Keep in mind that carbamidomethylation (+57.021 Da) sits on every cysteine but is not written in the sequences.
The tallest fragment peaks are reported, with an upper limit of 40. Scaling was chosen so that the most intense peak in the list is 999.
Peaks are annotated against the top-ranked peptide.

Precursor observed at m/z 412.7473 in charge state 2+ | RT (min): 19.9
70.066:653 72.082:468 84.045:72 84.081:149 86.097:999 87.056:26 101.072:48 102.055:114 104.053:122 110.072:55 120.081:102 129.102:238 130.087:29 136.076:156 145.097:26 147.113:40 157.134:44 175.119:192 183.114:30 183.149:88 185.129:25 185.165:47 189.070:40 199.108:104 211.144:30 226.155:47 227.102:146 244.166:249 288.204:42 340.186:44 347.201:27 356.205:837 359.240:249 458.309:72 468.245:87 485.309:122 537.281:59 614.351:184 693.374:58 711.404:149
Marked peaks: 86.097 = imm(L/I), 356.205 = y6^2, 70.066 = imm(P), 244.166 = y2, 129.102 = y1-H2O, 614.351 = y5, 84.081 = imm(K-NH3), 711.404 = y6, 227.102 = internal PE, 485.309 = y4, 102.055 = imm(E), 199.108 = internal PE-CO, 183.149 = a2, 468.245 = internal PELQ, 84.045 = imm(E-H2O), 101.072 = imm(Q), 226.155 = y2-H2O, 340.186 = b3, 147.113 = y1, 211.144 = b2, 130.087 = y1-NH3, 347.201 = y6-H2O^2
Candidate: LPELQPK, 99%
Mods: none
Explained intensity: 71%
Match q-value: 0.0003
Protein: Chalcone isomerase domain-containing protein (MXAN_4947, Q1D2M0)
Protein positions: 109-115
Species: Myxococcus xanthus
Neutral mass: 823.480 Da

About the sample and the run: Sample organism: Myxococcus xanthus DK 1622. Conditions of this sample: strain: DK1622 derivative. The proteins underwent trypsin digestion. Spectra were acquired on Q Exactive.